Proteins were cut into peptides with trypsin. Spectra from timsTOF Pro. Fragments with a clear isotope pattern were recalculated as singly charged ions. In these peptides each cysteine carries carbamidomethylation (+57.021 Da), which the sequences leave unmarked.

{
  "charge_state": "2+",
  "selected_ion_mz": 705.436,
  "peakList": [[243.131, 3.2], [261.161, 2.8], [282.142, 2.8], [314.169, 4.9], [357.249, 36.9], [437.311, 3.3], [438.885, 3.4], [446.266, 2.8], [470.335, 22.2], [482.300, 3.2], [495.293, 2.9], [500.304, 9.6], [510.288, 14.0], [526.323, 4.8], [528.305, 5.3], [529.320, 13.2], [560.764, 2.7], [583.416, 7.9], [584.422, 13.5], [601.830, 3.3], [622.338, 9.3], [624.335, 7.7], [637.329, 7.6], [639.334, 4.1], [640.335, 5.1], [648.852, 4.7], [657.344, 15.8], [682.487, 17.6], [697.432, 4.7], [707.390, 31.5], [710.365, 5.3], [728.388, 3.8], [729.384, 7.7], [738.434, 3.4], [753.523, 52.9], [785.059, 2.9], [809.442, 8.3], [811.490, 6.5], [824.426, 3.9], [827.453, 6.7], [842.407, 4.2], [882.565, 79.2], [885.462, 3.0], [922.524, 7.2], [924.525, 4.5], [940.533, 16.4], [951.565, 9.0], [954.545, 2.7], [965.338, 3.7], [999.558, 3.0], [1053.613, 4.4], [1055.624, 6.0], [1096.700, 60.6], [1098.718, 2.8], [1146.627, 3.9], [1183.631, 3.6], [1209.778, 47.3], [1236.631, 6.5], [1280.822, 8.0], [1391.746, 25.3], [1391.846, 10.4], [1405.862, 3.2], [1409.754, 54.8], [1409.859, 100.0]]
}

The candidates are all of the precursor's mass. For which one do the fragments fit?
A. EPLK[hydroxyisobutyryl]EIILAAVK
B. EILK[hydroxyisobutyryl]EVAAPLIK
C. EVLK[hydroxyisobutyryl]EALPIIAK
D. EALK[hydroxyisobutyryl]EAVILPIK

D - EALK[hydroxyisobutyryl]EAVILPIK. The counts of b and y ions that match are 1 for A, 4 for B, 1 for C and 16 for D.

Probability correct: 0.90
Fragment annotation: 1409.86 [precursor]; 882.57 [y8]; 1096.70 [y9]; 753.52 [y7]; 1209.78 [y10]; 357.25 [y3]; 470.34 [y4]; 682.49 [y6]; 940.53 [b8]; 657.34 [b5]; 510.29 [b4-H2O]; 500.30 [a4]; 809.44 [b7-H2O]; 1280.82 [y11]; 583.42 [y5]; 922.52 [b8-H2O]; 827.45 [b7]; 528.31 [b4]; 710.37 [b6-H2O]; 314.17 [b3]; 1053.61 [b9]; 639.33 [b5-H2O]; 728.39 [b6]; 437.31 [internal-ILPI]